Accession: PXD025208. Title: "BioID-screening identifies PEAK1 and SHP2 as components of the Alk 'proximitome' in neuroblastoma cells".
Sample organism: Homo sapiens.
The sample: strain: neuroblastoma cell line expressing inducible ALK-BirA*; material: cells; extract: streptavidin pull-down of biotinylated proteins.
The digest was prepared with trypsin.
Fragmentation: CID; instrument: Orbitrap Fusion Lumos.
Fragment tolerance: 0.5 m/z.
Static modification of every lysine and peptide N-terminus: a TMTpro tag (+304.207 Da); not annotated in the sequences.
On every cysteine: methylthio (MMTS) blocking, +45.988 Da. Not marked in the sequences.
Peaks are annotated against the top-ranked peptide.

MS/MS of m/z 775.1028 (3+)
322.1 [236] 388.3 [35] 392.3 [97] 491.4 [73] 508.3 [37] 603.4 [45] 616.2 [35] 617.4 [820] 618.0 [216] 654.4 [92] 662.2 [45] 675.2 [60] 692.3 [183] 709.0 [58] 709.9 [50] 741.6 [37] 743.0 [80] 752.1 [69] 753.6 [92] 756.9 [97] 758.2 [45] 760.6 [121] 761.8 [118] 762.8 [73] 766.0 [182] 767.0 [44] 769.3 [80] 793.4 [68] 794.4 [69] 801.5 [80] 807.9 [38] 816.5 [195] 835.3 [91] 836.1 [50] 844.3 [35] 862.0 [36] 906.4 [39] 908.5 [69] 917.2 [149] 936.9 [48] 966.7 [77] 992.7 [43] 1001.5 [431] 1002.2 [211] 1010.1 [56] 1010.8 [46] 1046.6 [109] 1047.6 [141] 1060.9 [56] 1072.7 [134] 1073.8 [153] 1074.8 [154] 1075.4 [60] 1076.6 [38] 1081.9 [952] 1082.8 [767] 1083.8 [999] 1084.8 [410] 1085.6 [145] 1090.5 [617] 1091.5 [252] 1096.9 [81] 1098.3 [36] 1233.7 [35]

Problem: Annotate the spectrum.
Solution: 322.1 -> y2, 508.3 -> y4, 692.3 -> y6, 793.4 -> y7, 906.4 -> y8, 1090.5 -> y10, 835.3 -> y12²⁺, 917.2 -> y13²⁺, 966.7 -> y14²⁺, 392.3 -> b1, 491.4 -> b2, 654.4 -> b3, 801.5 -> b4, 1233.7 -> b5, 617.4 -> b5²⁺, 766.0 -> b8²⁺, 816.5 -> b9²⁺, 1001.5 -> b13²⁺, 756.9 -> b8-H2O²⁺, 769.3 -> precursor-H2O³⁺, 1091.5 -> y10 isotope

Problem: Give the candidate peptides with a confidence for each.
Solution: SVYFKPSLTPSGEFR
Reliability: 99%

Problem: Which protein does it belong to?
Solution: Nuclear pore complex protein Nup153 (NUP153, P49790), residues 380 to 394.